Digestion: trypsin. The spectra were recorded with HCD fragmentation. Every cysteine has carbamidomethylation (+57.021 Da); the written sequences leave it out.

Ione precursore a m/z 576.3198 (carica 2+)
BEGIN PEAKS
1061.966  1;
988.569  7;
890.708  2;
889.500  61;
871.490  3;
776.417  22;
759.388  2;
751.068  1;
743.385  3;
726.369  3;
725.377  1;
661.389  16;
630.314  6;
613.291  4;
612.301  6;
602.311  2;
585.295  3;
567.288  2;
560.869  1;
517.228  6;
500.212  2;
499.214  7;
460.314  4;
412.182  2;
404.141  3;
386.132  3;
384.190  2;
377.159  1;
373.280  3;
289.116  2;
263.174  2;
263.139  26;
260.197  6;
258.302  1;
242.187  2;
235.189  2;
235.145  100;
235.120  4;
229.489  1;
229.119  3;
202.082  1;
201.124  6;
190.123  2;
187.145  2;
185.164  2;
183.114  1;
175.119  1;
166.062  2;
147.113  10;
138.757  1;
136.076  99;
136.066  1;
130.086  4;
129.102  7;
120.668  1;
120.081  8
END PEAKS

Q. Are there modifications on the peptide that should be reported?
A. No.

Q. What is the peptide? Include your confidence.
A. YVLDSNSLIK
Estimated probability: 99%

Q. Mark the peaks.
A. 129.102 [y1-H2O] | 130.086 [y1-NH3] | 136.076 [immonium Y] | 147.113 [y1] | 183.114 [internal SL-H2O] | 201.124 [internal SL] | 202.082 [internal SN] | 229.119 [internal LD] | 235.145 [a2] | 242.187 [y2-H2O] | 260.197 [y2] | 263.139 [b2] | 289.116 [internal SNS] | 373.280 [y3] | 404.141 [internal DSNS] | 460.314 [y4] | 661.389 [y6] | 759.388 [y7-NH3] | 776.417 [y7] | 871.490 [y8-H2O] | 889.500 [y8] | 988.569 [y9]